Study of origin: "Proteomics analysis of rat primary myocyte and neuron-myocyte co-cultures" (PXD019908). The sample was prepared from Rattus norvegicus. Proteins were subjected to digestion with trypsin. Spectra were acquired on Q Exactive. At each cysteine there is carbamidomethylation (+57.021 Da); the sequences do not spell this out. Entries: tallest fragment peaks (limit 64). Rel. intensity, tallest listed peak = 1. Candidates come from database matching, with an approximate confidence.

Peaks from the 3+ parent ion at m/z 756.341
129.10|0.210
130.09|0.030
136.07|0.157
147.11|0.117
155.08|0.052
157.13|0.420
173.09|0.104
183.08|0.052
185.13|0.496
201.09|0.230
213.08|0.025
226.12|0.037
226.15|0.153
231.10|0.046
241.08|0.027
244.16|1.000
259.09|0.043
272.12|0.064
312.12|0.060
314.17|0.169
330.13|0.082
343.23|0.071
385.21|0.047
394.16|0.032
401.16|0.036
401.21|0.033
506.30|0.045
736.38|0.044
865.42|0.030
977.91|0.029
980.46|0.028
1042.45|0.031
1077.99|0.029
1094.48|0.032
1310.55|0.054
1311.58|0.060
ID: LAEAEEADKSENDETEYVPK, probability 99%
Mods: none
Molecular formula: C95H147N23O41
Calculated mass: 2266.0125 Da
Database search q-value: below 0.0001
Protein's organism: Rattus norvegicus
Observed mass: 2266.001 Da
Peak annotations:
* 129.10 = y1-H2O
* 130.09 = y1-NH3
* 136.07 = Imm-Y
* 147.11 = y1
* 157.13 = a2
* 173.09 = internal-AE-CO
* 183.08 = internal-AE-H2O
* 185.13 = b2
* 201.09 = internal-AE
* 213.08 = internal-ET-H2O
* 226.15 = y2-H2O
* 231.10 = internal-ET
* 241.08 = internal-EE-H2O
* 244.16 = y2
* 259.09 = internal-EE
* 272.12 = internal-AEA
* 312.12 = internal-EAE-H2O
* 314.17 = b3
* 330.13 = internal-EAE
* 343.23 = y3
* 385.21 = b4
* 394.16 = internal-TEY
* 506.30 = y4
* 736.38 = y6
* 865.42 = y7
* 980.46 = y8
* 1094.48 = y9